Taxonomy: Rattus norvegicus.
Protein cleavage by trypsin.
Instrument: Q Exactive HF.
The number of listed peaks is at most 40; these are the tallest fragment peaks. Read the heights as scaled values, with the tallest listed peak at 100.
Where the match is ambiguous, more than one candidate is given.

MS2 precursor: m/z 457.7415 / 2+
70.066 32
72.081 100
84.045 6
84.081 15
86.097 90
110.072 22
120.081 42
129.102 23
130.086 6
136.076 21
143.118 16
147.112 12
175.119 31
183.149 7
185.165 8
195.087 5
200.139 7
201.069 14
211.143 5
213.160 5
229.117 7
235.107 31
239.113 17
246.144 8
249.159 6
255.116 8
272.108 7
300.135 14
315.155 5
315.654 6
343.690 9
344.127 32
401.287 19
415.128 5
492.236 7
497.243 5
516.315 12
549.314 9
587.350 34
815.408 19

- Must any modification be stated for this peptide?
  Reportable modification: yes; N-ethylmaleimide on C2.

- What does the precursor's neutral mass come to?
  That works out to 913.468 Da: (m/z − 1.00728) × 2.

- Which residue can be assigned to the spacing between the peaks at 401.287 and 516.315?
  The residue mass of aspartate (D) is 115.027, which matches the gap of 115.028.

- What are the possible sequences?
  VC[+125.0477]ADLIR 0.99

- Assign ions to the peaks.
  72.081 = imm V | 86.097 = imm L/I | 175.119 = y1 | 229.117 = internal DL | 300.135 = a2 | 401.287 = y3 | 415.128 = internal C[+125.0477]AD | 516.315 = y4 | 587.350 = y5 | 815.408 = y6

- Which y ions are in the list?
  y1, y3, y4, y5 and y6.

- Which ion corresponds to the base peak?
  The ion observed at m/z 72.081 is imm V. It represents the immonium ion of valine.